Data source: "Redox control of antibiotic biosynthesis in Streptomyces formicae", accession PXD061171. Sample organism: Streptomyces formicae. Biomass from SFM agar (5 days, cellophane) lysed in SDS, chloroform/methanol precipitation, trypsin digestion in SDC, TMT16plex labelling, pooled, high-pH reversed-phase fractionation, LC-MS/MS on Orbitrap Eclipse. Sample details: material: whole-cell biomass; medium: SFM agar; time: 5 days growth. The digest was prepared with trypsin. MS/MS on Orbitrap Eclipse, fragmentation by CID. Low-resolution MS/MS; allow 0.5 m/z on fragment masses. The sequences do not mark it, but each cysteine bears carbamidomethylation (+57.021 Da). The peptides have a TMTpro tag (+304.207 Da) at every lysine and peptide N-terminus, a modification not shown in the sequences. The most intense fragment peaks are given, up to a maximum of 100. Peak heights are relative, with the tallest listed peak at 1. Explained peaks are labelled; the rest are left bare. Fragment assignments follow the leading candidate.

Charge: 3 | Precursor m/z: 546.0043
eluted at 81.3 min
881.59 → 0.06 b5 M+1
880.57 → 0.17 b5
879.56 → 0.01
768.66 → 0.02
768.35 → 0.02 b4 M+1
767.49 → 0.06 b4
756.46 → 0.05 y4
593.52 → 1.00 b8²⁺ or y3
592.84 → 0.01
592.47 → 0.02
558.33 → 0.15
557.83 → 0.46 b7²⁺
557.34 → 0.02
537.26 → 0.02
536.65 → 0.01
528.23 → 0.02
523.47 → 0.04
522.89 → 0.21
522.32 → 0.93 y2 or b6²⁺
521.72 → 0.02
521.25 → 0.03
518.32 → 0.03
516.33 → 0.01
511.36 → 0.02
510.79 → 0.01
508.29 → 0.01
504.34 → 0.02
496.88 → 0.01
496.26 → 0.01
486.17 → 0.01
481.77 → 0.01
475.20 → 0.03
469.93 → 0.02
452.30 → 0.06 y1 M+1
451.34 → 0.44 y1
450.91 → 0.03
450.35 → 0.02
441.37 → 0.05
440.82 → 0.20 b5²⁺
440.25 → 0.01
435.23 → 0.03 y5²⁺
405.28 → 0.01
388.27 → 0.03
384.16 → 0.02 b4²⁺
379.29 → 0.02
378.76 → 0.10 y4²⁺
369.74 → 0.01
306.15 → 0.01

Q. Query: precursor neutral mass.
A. Computed: 1634.991 Da. Method: (m/z − 1.00728) × 3.

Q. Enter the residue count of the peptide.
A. 9 residues in total.

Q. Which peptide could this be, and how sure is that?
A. YSLVIYAAK 0.99

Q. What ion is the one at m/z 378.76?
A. The signal at m/z 378.76 is annotated y4²⁺: the last 4 residues (YAAK), charge 2+.

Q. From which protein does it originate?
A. DNA-directed RNA polymerase subunit omega (rpoZ, A0A291Q3J2), residues 27 to 35.